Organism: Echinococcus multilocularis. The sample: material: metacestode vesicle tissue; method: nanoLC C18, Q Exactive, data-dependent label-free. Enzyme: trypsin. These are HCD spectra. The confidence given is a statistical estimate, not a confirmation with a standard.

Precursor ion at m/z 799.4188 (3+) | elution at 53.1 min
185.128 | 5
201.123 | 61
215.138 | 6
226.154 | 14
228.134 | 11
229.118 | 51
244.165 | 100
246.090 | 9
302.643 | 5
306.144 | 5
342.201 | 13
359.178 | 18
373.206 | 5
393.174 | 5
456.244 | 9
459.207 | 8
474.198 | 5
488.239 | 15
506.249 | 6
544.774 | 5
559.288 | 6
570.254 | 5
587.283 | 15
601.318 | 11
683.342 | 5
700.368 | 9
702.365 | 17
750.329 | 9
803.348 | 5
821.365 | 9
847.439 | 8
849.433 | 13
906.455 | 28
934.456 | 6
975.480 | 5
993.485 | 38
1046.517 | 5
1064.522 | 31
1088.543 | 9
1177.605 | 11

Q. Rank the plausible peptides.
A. DLINMLFSTALLASGFTLEDPK (confidence 0.98)

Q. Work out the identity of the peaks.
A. 244.165 [y2], 201.123 [a2], 229.118 [b2], 993.485 [y9], 1064.522 [y10], 906.455 [y8], 702.365 [y6], 587.283 [b5], 488.239 [y4], 226.154 [y2-H2O], 849.433 [y7], 342.201 [b3], 601.318 [y5], 1177.605 [y11], 228.134 [int. IN], 700.368 [b6], 1088.543 [b10-H2O], 246.090 [int. NM], 456.244 [b4], 459.207 [int. TLED], 847.439 [b7], 215.138 [int. TL], 559.288 [a5], 393.174 [int. SGFT], 683.342 [b6-NH3], 570.254 [b5-NH3], 185.128 [int. AL], 1046.517 [y10-H2O], 975.480 [y9-H2O], 306.144 [int. GFT], 373.206 [int. STAL]

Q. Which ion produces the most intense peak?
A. That's y2 at m/z 244.165, in other words the last 2 residues (PK), charge 1+.

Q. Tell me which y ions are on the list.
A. y2, y4, y5, y6, y7, y8, y9, y10 and y11.

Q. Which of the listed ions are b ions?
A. b2, b3, b4, b5, b6 and b7.

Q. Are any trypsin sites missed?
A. Zero.